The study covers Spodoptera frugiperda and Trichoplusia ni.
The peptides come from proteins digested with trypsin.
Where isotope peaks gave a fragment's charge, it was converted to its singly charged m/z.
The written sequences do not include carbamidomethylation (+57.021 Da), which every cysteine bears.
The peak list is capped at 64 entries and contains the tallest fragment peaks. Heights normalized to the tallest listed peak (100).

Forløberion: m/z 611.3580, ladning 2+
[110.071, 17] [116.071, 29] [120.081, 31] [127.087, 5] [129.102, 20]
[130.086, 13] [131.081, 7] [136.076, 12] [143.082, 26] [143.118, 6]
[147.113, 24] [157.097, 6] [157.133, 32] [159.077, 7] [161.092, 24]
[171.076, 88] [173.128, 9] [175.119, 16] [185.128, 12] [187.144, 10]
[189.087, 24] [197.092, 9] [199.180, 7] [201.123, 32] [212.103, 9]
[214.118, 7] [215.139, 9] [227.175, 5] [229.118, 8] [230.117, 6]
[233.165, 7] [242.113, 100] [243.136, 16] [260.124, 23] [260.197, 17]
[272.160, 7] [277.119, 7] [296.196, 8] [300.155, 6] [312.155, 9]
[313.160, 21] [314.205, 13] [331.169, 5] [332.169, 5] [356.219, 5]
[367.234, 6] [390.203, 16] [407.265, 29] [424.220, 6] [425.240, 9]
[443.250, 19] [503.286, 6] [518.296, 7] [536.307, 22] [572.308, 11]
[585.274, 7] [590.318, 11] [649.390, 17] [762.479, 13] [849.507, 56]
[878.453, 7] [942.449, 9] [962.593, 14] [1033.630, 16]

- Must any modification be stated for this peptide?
  None.

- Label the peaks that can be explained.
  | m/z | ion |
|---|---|
| 147.113 | y1+ +K |
| 260.197 | y2+ +L |
| 407.265 | y3+ +F |
| 536.307 | y4+ +E |
| 649.390 | y5+ +I |
| 762.479 | y6+ +L |
| 849.507 | y7+ +S |
| 962.593 | y8+ +I |
| 1033.630 | y9+ +A |
| 189.087 | b2+ +ST |
| 260.124 | b3+ +A |
| 129.102 | y1-H2O+ |
| 130.086 | y1-NH3+ |
| 518.296 | y4-H2O+ |
| 171.076 | b2-H2O+ |
| 242.113 | b3-H2O+ |
| 161.092 | a2+ |
| 157.133 | int AI-CO |
| 173.128 | int IS-CO |
| 185.128 | int AI |
| 199.180 | int LI-CO |
| 201.123 | int IS |
| 215.139 | int IE-CO |
| 227.175 | int LI |
| 243.136 | int IE |
| 272.160 | int AIS |
| 277.119 | int EF |
| 296.196 | int ISL-H2O |
| 314.205 | int ISL |
| 356.219 | int LIE |
| 390.203 | int IEF |
| 443.250 | int SLIE |
| 503.286 | int LIEF |
| 120.081 | imm F |

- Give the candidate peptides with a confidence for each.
  STAISLIEFLK
Assignment confidence: high, 99%
Not ruled out: none found

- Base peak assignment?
  m/z 242.113 is labelled b3-H2O+, which refers to the first 3 residues (STA), charge 1+ after loss of water.

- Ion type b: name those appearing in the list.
  b2 and b3.